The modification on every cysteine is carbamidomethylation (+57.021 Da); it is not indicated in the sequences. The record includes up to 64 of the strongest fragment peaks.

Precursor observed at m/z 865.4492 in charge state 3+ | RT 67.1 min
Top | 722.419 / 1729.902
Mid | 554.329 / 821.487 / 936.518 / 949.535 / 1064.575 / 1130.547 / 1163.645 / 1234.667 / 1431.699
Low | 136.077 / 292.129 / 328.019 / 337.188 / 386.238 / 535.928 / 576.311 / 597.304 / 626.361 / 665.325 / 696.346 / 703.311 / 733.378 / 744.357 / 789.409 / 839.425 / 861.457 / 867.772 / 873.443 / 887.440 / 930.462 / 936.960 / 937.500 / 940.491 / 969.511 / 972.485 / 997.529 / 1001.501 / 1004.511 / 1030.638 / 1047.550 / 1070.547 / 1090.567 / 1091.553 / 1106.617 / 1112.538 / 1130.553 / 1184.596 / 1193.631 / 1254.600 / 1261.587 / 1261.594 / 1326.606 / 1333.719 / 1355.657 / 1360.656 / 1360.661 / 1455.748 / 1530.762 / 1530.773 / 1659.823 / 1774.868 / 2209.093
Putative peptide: YQSGKTPPAAEMVAVQDVPAPAPAAK
How sure: near certain, 99%
Not ruled out: none in contention
Modifications: none
Formula: C115H184N30O36S
Precursor error: +1.8 ppm
Cleavages seen: 14 of 25
Protein match: OmpA family protein (U0037_06630, A0ACD4XWJ8)
Protein positions: 310-335
Taxon: Pseudomonas fluorescens
Annotation:
136.077: imm Y
292.129: b2
337.188: internal PPAA
386.238: y4
554.329: y6
665.325: b6
722.419: y8
821.487: y9
930.462: b9
936.518: y10
936.960: b18(2+)
1001.501: b10
1047.550: y11-NH3
1064.575: y11
1112.538: b11-H2O
1130.547: b11
1163.645: y12
1234.667: y13
1261.587: b12
1360.656: b13
1431.699: b14
1530.762: b15
2209.093: b22

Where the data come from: The sample derives from Pseudomonas fluorescens. Recorded for this sample: material: cells; medium: BHI broth; time: 24 h growth; extract: whole-cell lysate, tryptic digest. The protease used was trypsin. Analysis was carried out on TripleTOF 6600.